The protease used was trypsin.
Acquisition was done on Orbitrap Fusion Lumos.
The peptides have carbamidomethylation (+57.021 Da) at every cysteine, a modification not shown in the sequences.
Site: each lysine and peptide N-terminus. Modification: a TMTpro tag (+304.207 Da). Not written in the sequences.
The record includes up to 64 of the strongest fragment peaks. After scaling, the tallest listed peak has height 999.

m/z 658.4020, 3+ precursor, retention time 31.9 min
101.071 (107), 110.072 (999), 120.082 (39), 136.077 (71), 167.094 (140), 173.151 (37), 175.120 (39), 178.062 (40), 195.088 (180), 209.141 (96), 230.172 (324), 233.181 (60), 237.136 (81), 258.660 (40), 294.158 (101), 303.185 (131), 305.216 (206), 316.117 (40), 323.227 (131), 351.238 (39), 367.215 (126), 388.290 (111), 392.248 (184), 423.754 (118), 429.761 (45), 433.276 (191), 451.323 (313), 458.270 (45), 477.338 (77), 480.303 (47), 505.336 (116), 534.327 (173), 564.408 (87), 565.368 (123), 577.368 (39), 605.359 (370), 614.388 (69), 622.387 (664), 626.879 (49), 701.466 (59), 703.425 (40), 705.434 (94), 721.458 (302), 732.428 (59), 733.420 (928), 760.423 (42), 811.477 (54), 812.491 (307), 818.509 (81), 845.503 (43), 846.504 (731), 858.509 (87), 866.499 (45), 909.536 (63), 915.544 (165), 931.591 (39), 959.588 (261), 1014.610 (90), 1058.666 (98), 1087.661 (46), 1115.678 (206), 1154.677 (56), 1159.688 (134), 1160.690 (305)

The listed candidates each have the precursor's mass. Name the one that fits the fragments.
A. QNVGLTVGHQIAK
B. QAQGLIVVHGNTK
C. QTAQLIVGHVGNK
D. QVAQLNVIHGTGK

Option C, QTAQLIVGHVGNK. Matched b and y ions stand at 2 for A, 4 for B, 18 for C and 3 for D.

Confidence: almost certain, 99%
Marked peaks: y1 at 451.323, y2 at 565.368, y3 at 622.387, y4 at 721.458, y5 at 858.509, y5^2 at 429.761, y6 at 915.544, y6^2 at 458.270, y7 at 1014.610, b1 at 433.276, b2 at 534.327, b3 at 605.359, b4 at 733.420, b5 at 846.504, b6 at 959.588, b7 at 1058.666, b8 at 1115.678, b9^2 at 626.879, y3-NH3^2 at 303.185, a3 at 577.368, a5 at 818.509, a6 at 931.591, int(GH-CO) at 167.094, int(GH) at 195.088, int(HV-CO) at 209.141, int(HV) at 237.136, int(VGH) at 294.158, Q immonium at 101.071, H immonium at 110.072, whole tag at 305.216